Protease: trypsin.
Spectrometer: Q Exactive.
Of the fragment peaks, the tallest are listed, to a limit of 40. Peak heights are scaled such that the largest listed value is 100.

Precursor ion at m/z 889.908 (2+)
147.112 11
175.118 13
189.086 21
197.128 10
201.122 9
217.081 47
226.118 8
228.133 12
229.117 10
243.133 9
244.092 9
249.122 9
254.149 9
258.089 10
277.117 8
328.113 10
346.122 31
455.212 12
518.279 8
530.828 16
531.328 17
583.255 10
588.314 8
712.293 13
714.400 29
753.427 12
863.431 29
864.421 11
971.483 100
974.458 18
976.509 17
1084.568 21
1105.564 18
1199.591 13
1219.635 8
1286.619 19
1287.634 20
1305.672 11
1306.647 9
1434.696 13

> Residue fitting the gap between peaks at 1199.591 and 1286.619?
Observed 87.028, residue mass 87.032, matched to serine (S).

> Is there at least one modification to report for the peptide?
Yes. To be listed: carbamidomethylation on C9.

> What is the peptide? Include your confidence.
SEEFSDLPC(+57.02)PVEEIK
Reliability: 99%

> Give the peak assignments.
147.112 (y1); 518.279 (y4); 714.400 (y6); 971.483 (y8); 1084.568 (y9); 1199.591 (y10); 1286.619 (y11); 217.081 (b2); 346.122 (b3); 328.113 (b3-H2O); 189.086 (a2); 197.128 (int. PV); 201.122 (int. DL-CO); 229.117 (int. DL); 243.133 (int. EI); 249.122 (int. EF-CO); 258.089 (int. PC(+57.02)); 277.117 (int. EF); 455.212 (int. PVEE); 583.255 (int. PC(+57.02)PVE); 712.293 (int. PC(+57.02)PVEE)

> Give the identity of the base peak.
Assignment for m/z 971.483: y8, i.e. the last 8 residues (PCPVEEIK), charge 1+.

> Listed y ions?
y1, y4, y6, y8, y9, y10 and y11.

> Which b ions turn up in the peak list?
b2 and b3.